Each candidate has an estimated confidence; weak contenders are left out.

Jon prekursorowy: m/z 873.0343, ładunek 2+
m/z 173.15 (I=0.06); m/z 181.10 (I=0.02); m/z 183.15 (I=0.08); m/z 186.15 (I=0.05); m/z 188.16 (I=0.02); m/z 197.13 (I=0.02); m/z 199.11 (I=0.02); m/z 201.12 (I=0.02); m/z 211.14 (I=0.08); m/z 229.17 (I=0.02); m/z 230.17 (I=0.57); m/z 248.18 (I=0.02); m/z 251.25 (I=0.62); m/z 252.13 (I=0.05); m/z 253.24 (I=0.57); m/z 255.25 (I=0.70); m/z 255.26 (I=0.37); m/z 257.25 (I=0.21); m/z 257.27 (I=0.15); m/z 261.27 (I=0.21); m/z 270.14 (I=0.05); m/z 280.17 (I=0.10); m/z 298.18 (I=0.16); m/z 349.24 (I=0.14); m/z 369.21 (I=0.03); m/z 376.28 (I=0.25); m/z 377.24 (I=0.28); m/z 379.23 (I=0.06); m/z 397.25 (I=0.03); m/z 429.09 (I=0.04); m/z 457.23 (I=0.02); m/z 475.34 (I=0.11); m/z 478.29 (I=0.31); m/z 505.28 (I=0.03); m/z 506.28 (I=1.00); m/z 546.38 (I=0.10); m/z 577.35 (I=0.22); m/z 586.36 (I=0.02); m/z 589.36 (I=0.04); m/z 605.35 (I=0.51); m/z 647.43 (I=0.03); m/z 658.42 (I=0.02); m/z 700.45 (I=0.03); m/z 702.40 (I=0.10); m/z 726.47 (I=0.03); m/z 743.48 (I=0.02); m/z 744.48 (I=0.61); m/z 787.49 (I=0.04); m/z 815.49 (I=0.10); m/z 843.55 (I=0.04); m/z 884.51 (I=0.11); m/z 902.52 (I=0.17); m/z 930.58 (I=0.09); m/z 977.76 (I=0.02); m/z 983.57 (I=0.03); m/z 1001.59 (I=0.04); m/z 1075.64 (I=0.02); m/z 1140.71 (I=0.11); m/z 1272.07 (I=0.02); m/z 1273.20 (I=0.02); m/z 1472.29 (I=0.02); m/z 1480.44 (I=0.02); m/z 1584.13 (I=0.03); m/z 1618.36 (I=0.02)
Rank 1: (tmt)-FEVPISVPTAVK(tmt) [confident]
Chemical formula: C77[13C]8H139N15[15N]2O21
Matched intensity: 62%
Organism: Cyprinodon variegatus
Measured neutral mass: 1744.054 Da
Labelled peaks:
- 181.10: internal PT-H2O
- 183.15: internal PI-CO
- 197.13: internal VP
- 199.11: internal PT
- 201.12: internal IS
- 211.14: internal PI
- 230.17: tag ion
- 252.13: internal PTA-H2O
- 270.14: internal PTA
- 280.17: internal PIS-H2O
- 298.18: internal PIS
- 349.24: a(1)+
- 369.21: internal VPTA
- 376.28: y(1)+
- 377.24: b(1)+
- 397.25: internal VPIS
- 475.34: y(2)+
- 478.29: a(2)+
- 506.28: b(2)+
- 546.38: y(3)+
- 577.35: a(3)+
- 605.35: b(3)+
- 647.43: y(4)+
- 702.40: b(4)+
- 726.47: y(5)-H2O+
- 744.48: y(5)+
- 787.49: a(5)+
- 815.49: b(5)+
- 843.55: y(6)+
- 884.51: b(6)-H2O+
- 902.52: b(6)+
- 930.58: y(7)+
- 983.57: b(7)-H2O+
- 1001.59: b(7)+
- 1140.71: y(9)+

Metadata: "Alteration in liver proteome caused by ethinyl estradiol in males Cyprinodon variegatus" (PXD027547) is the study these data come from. Taxon: Cyprinodon variegatus. Conditions of this sample: run type: fraction series; material: liver; sex: male; TMT mix: 5 ethinyl estradiol 100 ng/L pools and 5 solvent control (DMSO) pools; time: 7 days exposure. Peptides were produced with trypsin as the protease. Instrument: LTQ Orbitrap Elite.